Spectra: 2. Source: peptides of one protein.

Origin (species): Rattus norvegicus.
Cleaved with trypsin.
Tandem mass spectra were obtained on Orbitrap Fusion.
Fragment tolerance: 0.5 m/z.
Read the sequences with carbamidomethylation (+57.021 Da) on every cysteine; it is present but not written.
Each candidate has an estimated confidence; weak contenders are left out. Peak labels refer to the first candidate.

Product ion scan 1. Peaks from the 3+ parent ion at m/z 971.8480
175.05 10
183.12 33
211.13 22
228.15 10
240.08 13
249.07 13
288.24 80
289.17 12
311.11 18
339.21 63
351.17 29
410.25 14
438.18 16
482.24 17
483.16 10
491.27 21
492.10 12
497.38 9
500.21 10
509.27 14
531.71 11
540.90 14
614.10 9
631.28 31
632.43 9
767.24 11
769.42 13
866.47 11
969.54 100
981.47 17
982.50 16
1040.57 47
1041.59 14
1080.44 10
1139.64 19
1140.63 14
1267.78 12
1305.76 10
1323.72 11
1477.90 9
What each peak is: {"y1": 175.05, "y2": 288.24, "y5": 631.28, "y9": 969.54, "y10": 1040.57, "y11": 1139.64, "y12": 1267.78, "y14": 1477.90, "b3": 351.17, "b4": 482.24, "b8": 866.47, "b9": 981.47, "b9^2": 491.27, "b10": 1080.44, "b10^2": 540.90, "b13": 1323.72, "b7 or b15^2": 767.24, "y5 iso1": 632.43, "y10 iso1": 1041.59, "y11 iso1": 1140.63}
Rank 1: VNHMPSTVDVATALPLQVAPAAVPMDLR
Conf.: 0.99

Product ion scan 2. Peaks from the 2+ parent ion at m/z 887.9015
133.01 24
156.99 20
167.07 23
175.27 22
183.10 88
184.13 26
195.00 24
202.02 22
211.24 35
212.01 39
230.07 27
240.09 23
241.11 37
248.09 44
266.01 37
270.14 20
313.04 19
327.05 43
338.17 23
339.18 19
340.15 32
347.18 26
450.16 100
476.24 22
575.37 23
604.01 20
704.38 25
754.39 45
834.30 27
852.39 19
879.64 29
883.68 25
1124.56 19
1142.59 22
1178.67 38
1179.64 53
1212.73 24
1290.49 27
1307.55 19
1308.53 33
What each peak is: {"y1": 175.27, "y3": 347.18, "y4": 476.24, "y5": 575.37, "y6": 704.38, "y10": 1178.67, "y11": 1307.55, "y11-NH3": 1290.49, "b2-H2O": 240.09, "b2-NH3": 241.11, "b3-NH3": 338.17, "b4-H2O": 450.16, "a2": 230.07, "a3": 327.05}
Rank 1: QEPIESEEEEVEATR
Conf.: 0.99

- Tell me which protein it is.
  Histone deacetylase 4 (Hdac4, Q99P99).

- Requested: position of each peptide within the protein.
  VNHMPSTVDVATALPLQVAPAAVPMDLR (25-52), QEPIESEEEEVEATR (558-572).

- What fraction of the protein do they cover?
  They account for 43 of the protein's 1077 residues (4%).